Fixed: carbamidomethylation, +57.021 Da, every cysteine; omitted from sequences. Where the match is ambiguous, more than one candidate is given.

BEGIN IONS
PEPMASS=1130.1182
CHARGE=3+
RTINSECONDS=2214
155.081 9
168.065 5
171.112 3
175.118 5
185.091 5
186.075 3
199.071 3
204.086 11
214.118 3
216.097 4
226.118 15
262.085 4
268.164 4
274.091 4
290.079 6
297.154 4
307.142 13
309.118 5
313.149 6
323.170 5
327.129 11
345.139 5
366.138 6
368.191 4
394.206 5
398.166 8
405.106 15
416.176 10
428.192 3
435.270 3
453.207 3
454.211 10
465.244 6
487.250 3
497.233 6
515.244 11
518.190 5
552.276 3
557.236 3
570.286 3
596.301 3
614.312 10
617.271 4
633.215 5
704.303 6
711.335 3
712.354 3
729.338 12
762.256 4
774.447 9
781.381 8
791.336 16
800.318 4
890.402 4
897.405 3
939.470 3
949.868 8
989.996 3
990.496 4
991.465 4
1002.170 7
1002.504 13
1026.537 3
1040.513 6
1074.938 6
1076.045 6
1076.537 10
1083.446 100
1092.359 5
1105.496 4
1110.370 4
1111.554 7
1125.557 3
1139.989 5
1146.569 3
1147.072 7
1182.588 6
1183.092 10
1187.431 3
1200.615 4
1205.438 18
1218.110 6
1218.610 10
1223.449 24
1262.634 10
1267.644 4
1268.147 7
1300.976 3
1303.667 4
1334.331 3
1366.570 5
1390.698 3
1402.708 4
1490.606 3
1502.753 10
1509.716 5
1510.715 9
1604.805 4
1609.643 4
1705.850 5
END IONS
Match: CEDIDECSTIPGICEGGECTNTVSSYFCK [high, 99%]
PTMs: only the fixed ones
Calculated mass: 3387.3346 Da
Precursor error: -0.5 ppm
Intensity explained: 42%
Cleavages seen: 17 of 28
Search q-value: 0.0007
Order taken from the database: C1-E2, C7-T9, P11-I13, C14-E15, G16-E18, C19-T20, N21-T22, C28-K29
Interpreted peaks: 307.142: y2; 454.211: y3; 617.271: y4; 704.303: y5; 791.336: y6; 890.402: y7; 1105.496: y9; 1366.570: y11; 1609.643: y14; 949.868: y16^2; 1083.446: y19^2; 1139.989: y20^2; 290.079: b2; 405.106: b3; 518.190: b4; 633.215: b5; 762.256: b6; 1110.370: b9; 1223.449: b10; 1490.606: b13; 1074.938: y19-NH3^2; 1092.359: b9-H2O; 1205.438: b10-H2O; 262.085: a2; 268.164: IPG internal; 398.166: SYF internal; 428.192: PGIC internal; 557.236: PGICE internal

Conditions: The proteins were cleaved with trypsin. Method used for fragmentation: HCD.